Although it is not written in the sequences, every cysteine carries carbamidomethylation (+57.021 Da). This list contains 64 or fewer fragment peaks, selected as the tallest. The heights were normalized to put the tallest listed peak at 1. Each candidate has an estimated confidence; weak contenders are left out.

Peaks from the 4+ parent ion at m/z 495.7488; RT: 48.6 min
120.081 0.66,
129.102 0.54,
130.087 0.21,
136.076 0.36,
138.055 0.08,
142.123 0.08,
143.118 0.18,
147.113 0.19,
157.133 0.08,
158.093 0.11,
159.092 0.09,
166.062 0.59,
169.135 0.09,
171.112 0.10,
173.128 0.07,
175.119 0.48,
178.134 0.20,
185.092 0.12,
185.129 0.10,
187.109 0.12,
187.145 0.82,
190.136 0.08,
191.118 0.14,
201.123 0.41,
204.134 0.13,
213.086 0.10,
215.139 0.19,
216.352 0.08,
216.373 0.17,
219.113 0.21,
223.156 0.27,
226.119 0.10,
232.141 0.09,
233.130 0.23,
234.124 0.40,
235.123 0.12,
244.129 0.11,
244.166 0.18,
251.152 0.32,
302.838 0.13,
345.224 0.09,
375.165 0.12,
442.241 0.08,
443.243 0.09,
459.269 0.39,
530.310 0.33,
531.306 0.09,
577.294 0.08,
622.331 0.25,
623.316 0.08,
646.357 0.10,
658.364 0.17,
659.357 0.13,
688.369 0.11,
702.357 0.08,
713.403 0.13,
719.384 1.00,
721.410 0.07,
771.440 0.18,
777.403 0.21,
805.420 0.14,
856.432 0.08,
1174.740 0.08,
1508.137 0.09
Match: IHPDKDVDGFHPYNIGR, 0.99
Modifications: none; Formula: C89H130N26O26; Bonds covered: 8 of 16; Protein match: Bifunctional protein FolD (folD, B4F1G5); Residues: 114-130; Species: Proteus mirabilis; Observed mass: 1978.966 Da; Residues the ladder does not order: I1-H2, P3-V7, D8-H11
Peak labels:
120.081 0.66 "imm. F",
129.102 0.54 "?",
130.087 0.21 "?",
136.076 0.36 "imm. Y",
138.055 0.08 "?",
142.123 0.08 "?",
143.118 0.18 "?",
147.113 0.19 "?",
157.133 0.08 "?",
158.093 0.11 "y1-NH3",
159.092 0.09 "?",
166.062 0.59 "?",
169.135 0.09 "?",
171.112 0.10 "?",
173.128 0.07 "?",
175.119 0.48 "y1",
178.134 0.20 "?",
185.092 0.12 "?",
185.129 0.10 "?",
187.109 0.12 "?",
187.145 0.82 "?",
190.136 0.08 "?",
191.118 0.14 "?",
201.123 0.41 "?",
204.134 0.13 "?",
213.086 0.10 "?",
215.139 0.19 "?",
216.352 0.08 "?",
216.373 0.17 "?",
219.113 0.21 "?",
223.156 0.27 "a2",
226.119 0.10 "?",
232.141 0.09 "y2",
233.130 0.23 "?",
234.124 0.40 "?",
235.123 0.12 "?",
244.129 0.11 "?",
244.166 0.18 "?",
251.152 0.32 "b2",
302.838 0.13 "?",
345.224 0.09 "y3",
375.165 0.12 "int. PYN",
442.241 0.08 "y4-NH3",
443.243 0.09 "?",
459.269 0.39 "y4",
530.310 0.33 "?",
531.306 0.09 "?",
577.294 0.08 "?",
622.331 0.25 "y5",
623.316 0.08 "?",
646.357 0.10 "?",
658.364 0.17 "?",
659.357 0.13 "?",
688.369 0.11 "?",
702.357 0.08 "y6-NH3",
713.403 0.13 "?",
719.384 1.00 "y6",
721.410 0.07 "?",
771.440 0.18 "?",
777.403 0.21 "?",
805.420 0.14 "b7",
856.432 0.08 "?",
1174.740 0.08 "?",
1508.137 0.09 "?"

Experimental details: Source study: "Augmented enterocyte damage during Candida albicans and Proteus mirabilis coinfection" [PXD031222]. Species in the dataset: Candida albicans and Proteus mirabilis HI4320. Sample details: strain: HI4320; medium: KBM cell culture medium; treatment: none (unconditioned medium); time: 5 h. The proteins had been digested by trypsin. Spectra from Q Exactive HF.